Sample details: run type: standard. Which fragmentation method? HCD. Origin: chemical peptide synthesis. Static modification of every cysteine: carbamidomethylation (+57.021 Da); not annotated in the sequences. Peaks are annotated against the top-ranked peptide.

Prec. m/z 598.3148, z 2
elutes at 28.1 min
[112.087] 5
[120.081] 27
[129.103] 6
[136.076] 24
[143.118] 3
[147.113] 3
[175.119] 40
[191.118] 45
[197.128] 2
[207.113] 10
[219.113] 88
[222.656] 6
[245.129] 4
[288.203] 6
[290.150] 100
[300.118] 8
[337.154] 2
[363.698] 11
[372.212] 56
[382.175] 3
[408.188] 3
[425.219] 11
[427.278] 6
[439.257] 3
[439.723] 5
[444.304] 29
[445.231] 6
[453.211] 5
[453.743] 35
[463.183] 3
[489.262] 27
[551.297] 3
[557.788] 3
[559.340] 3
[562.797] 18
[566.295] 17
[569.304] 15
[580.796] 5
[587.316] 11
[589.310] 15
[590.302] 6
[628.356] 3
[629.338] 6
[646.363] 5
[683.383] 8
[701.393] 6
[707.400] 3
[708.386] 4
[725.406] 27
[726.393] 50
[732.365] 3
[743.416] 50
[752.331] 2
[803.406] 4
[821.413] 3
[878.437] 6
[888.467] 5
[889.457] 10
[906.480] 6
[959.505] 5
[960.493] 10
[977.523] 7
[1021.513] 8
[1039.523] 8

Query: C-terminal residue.
That is arginine (R).

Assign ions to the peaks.
- y1 +R, 175.119
- y3 +LR, 444.304
- y5 +SD, 646.363
- y6 +P, 743.416
- y6^2, 372.212
- y7 +Y, 906.480
- y7^2, 453.743
- y8 +A, 977.523
- y8^2, 489.262
- y9^2 +F, 562.797
- b2 +AF, 219.113
- b3 +A, 290.150
- b4 +Y, 453.211
- b7 +PSD, 752.331
- b9 +LR, 1021.513
- y3-17, 427.278
- y5-18, 628.356
- y5-17, 629.338
- y6-18, 725.406
- y6-17, 726.393
- y6-17^2, 363.698
- y7-18, 888.467
- y7-17, 889.457
- y7-17^2, 445.231
- y8-18, 959.505
- y8-17, 960.493
- a2, 191.118
- a4, 425.219
- p-18^2, 589.310
- internal PSD, 300.118
- internal FAY, 382.175
- internal YPSD, 463.183
- internal PSDLR, 569.304
- R-17 immonium, 112.087
- F immonium, 120.081
- Y immonium, 136.076

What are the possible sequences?
AFAYPSDLRR
Estimated confidence: very high

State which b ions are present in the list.
b2, b3, b4, b7 and b9.

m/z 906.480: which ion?
The ion observed at m/z 906.480 is y7. It represents the last 7 residues (YPSDLRR), charge 1+.

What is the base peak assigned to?
The peak at m/z 290.150 is b3: the first 3 residues (AFA), charge 1+.

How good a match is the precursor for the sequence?
Theoretical m/z 598.3146; mass error +0.4 ppm.